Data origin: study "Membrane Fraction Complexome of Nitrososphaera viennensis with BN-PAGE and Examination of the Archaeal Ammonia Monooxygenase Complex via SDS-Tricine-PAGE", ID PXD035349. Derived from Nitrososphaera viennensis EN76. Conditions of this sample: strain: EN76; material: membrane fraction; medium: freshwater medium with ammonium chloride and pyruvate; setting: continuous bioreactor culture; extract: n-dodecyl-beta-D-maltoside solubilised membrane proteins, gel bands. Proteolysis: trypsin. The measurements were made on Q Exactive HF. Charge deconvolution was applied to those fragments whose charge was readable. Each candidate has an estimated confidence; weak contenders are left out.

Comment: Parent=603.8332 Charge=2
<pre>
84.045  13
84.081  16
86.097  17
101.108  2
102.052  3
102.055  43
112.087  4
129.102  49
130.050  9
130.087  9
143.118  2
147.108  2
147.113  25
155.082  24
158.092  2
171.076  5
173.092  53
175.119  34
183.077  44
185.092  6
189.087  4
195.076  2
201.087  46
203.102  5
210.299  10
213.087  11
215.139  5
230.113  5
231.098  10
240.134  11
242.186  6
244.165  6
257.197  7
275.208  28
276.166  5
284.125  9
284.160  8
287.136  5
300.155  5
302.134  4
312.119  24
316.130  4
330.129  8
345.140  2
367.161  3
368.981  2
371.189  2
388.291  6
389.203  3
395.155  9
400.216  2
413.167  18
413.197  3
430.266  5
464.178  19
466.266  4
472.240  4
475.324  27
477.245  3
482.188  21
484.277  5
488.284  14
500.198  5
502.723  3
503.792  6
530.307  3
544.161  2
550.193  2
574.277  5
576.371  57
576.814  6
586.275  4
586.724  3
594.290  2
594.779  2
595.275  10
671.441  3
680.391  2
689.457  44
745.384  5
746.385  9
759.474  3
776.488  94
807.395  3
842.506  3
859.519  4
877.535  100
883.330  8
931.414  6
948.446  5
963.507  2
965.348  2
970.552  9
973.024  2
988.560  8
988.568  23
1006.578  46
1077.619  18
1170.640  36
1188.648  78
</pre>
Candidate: EAETSLTSIKK
Match probability: 0.99
Formula: C51H91N13O20
Calculated mass: 1205.6503 Da
Error: +1.3 ppm
Bonds covered: 10 of 10
From protein: Uncharacterized protein (NVIE_018270, A0A060HSE2)
Residues: 88-98
Protein's organism: Nitrososphaera viennensis
Precursor neutral mass: 1205.652 Da
Order not fixed by the main ion series: none
Peaks accounted for: [(84.045, "immonium E-H2O"), (84.081, "immonium K-NH3"), (86.097, "immonium L/I"), (101.108, "immonium K"), (102.055, "a1"), (129.102, "y1-H2O"), (130.087, "y1-NH3"), (147.113, "y1"), (171.076, "int(TS-H2O)"), (173.092, "a2"), (183.077, "b2-H2O"), (189.087, "int(TS)"), (201.087, "b2"), (203.102, "int(ET-CO)"), (213.087, "int(ET-H2O)"), (215.139, "int(LT)"), (231.098, "int(ET)"), (242.186, "int(IK)"), (257.197, "y2-H2O"), (275.208, "y2"), (302.134, "a3"), (312.119, "b3-H2O"), (330.129, "b3"), (388.291, "y3"), (389.203, "int(SLTS)"), (413.167, "b4-H2O"), (430.266, "y8-H2O++"), (475.324, "y4"), (500.198, "b5-H2O"), (503.792, "y9++"), (530.307, "y10-H2O++"), (576.371, "y5"), (671.441, "y6-H2O"), (689.457, "y6"), (776.488, "y7"), (859.519, "y8-H2O"), (877.535, "y8"), (988.568, "y9-H2O"), (1006.578, "y9"), (1077.619, "y10")]